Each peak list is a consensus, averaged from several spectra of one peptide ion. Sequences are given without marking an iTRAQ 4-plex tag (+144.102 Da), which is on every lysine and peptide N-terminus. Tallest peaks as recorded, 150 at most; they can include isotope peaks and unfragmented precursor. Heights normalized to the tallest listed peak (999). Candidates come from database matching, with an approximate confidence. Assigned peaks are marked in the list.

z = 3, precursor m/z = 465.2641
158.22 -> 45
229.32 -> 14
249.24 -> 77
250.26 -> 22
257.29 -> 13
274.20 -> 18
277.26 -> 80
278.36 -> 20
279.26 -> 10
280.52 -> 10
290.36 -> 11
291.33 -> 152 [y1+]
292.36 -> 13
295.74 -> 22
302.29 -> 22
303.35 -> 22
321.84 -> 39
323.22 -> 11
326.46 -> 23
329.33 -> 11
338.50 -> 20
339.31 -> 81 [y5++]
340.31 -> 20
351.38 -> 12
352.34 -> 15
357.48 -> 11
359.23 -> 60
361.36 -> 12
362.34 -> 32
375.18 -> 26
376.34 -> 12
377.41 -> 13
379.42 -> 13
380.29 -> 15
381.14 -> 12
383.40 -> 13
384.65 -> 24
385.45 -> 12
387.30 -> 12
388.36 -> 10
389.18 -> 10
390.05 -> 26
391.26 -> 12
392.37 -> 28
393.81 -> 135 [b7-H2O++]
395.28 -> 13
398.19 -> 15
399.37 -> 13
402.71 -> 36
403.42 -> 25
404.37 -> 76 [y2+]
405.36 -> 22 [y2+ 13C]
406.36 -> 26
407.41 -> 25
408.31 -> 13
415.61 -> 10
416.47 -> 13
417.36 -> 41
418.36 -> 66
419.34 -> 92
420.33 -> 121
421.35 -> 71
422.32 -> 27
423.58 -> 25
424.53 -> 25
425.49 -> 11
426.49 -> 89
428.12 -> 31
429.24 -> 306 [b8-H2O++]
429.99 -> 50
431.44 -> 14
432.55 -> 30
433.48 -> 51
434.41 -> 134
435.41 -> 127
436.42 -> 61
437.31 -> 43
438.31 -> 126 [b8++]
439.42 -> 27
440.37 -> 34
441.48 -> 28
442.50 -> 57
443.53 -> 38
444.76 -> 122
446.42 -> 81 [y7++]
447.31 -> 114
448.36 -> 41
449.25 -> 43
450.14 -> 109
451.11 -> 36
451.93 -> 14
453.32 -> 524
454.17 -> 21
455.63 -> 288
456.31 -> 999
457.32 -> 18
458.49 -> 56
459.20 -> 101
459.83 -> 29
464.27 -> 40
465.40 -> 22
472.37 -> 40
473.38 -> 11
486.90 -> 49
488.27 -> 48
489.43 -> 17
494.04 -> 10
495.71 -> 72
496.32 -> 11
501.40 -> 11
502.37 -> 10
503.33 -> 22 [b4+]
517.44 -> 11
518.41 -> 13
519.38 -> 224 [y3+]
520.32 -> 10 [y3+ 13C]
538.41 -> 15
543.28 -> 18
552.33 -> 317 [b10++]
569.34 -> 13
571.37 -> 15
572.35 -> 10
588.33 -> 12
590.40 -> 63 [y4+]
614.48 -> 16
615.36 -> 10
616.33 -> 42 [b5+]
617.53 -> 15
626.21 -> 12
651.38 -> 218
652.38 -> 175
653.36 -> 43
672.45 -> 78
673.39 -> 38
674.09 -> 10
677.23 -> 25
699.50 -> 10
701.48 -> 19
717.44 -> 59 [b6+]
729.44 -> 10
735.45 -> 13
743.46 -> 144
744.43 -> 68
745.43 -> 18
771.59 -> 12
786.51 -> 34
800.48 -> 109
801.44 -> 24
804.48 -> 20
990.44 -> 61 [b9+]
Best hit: SVGDLTSADLK (confidence 90%)
PTMs: only the fixed ones; Theoretical neutral mass: 1392.7704 Da; Intensity explained: 22%; Bond coverage: 7 of 10; From protein: Phosphoglycerate kinase 1, chloroplastic (PGK1, Q9LD57); Species: Arabidopsis thaliana; Order not fixed by the main ion series: S1-D4

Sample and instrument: Taxonomy: Arabidopsis thaliana. Method used for fragmentation: CID. Fragments were measured at unit resolution, so match them within 0.5 m/z.